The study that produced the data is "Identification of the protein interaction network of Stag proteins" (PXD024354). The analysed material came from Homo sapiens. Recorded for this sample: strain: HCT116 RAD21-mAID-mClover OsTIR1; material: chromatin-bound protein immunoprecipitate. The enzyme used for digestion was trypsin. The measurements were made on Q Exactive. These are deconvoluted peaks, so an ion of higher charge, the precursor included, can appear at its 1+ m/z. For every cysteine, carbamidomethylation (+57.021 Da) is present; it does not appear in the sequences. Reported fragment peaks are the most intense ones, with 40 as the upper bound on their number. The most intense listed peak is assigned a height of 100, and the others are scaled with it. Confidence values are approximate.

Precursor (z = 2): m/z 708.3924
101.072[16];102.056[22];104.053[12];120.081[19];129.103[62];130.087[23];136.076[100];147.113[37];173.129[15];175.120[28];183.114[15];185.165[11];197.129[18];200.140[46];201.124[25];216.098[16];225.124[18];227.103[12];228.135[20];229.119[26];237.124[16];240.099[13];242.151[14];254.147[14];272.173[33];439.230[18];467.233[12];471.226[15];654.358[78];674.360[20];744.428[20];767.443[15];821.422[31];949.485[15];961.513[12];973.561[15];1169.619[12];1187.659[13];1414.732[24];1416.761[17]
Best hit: LDVDTKLNEQLK
Reliability: probable, 90%
Other possibilities: none
Mods: none
Monoisotopic mass: 1414.7668 Da
Mass error: +2.5 ppm
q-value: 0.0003
Species: Homo sapiens
Precursor neutral mass: 1414.770 Da
Order taken from the database: L1-D2, V3-D4, T5-K6, L7-L11
Fragment assignments: 101.072 -> Q immonium, 102.056 -> E immonium, 129.103 -> y1-H2O, 130.087 -> y1-NH3, 147.113 -> y1, 201.124 -> a2, 229.119 -> b2, 654.358 -> b6-H2O, 744.428 -> y6, 767.443 -> b7-H2O, 973.561 -> y8, 1187.659 -> y10